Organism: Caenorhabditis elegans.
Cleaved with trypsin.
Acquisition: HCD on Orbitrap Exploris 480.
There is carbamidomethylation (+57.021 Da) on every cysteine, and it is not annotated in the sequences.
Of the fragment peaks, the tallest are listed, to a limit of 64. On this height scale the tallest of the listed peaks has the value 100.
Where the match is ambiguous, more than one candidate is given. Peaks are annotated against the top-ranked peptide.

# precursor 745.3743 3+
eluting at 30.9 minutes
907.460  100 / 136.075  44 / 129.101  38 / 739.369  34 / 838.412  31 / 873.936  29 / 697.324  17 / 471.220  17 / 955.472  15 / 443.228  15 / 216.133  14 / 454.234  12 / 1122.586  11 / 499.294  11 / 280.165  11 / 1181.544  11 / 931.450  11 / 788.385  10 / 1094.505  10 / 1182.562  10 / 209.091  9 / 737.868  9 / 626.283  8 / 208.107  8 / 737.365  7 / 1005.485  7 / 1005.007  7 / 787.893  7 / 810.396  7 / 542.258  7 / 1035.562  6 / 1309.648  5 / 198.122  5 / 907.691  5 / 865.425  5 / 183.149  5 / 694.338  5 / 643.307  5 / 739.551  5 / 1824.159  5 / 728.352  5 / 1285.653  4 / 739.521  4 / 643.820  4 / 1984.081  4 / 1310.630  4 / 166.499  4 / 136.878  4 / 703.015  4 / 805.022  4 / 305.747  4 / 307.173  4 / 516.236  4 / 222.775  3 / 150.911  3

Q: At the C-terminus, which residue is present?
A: R, that is, arginine.

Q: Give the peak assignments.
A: immonium Y (136.075); a2 (198.122); b2-H2O (208.107); b2-NH3 (209.091); int(SK) (216.133); b3-H2O (307.173); y9 2+ (454.234); b4-NH3 (471.220); b5-NH3 (542.258); y6 (626.283); b6-NH3 (643.307); y7 (697.324); y14-H2O 2+ (728.352); y14 2+ (737.365); y14 2+ isotope (737.868); p-H2O 3+ (739.369); y15 2+ (787.893); y8 (810.396); y16 2+ (838.412); y17-NH3 2+ (865.425); y17 2+ (873.936); y9 (907.460); b9-H2O (931.450); y18 2+ (955.472); y19 2+ (1005.007); y10 (1035.562); b10-H2O (1094.505); y11 (1122.586); b11-H2O (1181.544); y12 (1285.653); b12-H2O (1309.648); b12-NH3 (1310.630)

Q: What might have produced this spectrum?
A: QPVYATTSTYSKPLASGYGSR (prob. 99%)

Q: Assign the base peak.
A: For m/z 907.460, the assignment is y9: the last 9 residues (PLASGYGSR), charge 1+.